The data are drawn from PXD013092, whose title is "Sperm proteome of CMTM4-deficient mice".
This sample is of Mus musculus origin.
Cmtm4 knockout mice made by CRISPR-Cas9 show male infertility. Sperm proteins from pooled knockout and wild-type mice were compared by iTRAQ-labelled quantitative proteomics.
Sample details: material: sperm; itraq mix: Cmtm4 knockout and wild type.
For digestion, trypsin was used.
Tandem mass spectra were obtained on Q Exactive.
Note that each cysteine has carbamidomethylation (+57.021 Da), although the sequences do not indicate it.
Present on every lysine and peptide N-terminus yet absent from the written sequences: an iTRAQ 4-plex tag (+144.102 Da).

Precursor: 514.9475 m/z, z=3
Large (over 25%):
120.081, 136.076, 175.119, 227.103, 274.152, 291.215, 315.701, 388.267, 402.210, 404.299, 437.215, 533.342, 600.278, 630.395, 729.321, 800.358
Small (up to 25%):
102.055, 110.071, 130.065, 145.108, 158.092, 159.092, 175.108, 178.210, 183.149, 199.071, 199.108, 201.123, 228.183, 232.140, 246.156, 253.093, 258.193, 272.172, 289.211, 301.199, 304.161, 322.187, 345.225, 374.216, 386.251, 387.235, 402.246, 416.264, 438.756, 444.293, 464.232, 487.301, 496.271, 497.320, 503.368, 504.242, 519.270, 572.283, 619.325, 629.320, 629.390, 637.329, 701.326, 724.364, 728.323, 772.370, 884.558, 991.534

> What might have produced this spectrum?
EYYEALPELK - 0.99

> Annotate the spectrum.
y1 291.215, y2 404.299, y3 533.342, y4 630.395, y4++ 315.701, b1 274.152, b2 437.215, b3 600.278, b4 729.321, b5 800.358, a1 246.156, a3 572.283, a4 701.326, internal PE-CO 199.108, internal PE 227.103, immonium E 102.055, immonium Y 136.076, tag ion 145.108

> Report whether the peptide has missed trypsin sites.
None were missed.

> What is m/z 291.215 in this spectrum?
That's y1 at m/z 291.215, in other words the last residue (K), charge 1+.

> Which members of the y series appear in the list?
y1, y2, y3 and y4.